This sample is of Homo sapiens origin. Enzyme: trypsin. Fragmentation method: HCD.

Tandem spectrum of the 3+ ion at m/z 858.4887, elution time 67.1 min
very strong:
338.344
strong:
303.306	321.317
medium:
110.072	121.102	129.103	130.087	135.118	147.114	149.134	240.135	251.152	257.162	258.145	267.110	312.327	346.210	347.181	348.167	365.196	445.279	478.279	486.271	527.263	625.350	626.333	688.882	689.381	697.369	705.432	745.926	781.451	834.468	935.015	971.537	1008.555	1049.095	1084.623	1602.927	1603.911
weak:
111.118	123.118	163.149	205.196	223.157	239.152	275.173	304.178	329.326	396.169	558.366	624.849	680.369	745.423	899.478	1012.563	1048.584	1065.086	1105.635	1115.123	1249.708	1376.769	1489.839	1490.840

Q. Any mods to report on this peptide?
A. No modifications to list.

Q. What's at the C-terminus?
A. K (lysine).

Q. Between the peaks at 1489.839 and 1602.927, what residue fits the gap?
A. Between the peaks lies a gap of 113.088, matching leucine or isoleucine (L/I), for which the residue mass is 113.084.

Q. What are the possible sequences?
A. LNHIFRPQIEQIIHEFLVAQK
Confidence: 0.99

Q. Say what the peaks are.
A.
147.11 → y1
275.17 → y2
346.21 → y3
445.28 → y4
558.37 → y5
705.43 → y6
834.47 → y7
971.54 → y8
486.27 → y8^2
1084.62 → y9
1048.58 → y17^2
365.20 → b3
478.28 → b4
625.35 → b5
781.45 → b6
624.85 → b10^2
688.88 → b11^2
1489.84 → b12
745.42 → b12^2
1602.93 → b13
935.02 → b15^2
1008.56 → b16^2
1065.09 → b17^2
129.10 → y1-H2O
130.09 → y1-NH3
257.16 → y2-H2O
258.15 → y2-NH3
347.18 → b3-H2O
348.17 → b3-NH3
680.37 → b11-NH3^2
223.16 → internal HI-CO
251.15 → internal HI
267.11 → internal HE
304.18 → internal FR
527.26 → internal IHEF
110.07 → H immonium
689.38 → b11^2 13C
745.93 → b12^2 13C
1490.84 → b12 13C

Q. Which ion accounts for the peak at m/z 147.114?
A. m/z 147.114 is y1: the last residue (K), charge 1+.